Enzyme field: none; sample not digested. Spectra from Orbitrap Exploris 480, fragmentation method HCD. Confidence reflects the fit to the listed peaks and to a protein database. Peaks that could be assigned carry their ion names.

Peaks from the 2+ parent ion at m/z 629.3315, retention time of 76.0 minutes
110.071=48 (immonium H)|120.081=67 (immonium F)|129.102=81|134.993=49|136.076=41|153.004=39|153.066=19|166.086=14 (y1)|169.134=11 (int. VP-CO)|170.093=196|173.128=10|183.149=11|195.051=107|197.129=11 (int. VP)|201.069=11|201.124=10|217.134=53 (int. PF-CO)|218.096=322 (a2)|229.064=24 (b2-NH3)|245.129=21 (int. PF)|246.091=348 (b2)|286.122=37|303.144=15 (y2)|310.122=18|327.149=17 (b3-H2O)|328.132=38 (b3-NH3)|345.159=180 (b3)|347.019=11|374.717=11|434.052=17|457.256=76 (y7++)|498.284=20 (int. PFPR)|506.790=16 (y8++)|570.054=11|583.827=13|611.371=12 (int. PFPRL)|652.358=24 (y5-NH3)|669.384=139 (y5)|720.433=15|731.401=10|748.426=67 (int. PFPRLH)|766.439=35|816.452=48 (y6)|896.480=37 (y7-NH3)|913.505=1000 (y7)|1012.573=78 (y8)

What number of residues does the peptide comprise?
10 residues in total.

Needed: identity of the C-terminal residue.
Phenylalanine (F).

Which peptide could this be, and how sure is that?
NMVPFPRLHF 99%

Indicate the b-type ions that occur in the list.
b2 and b3.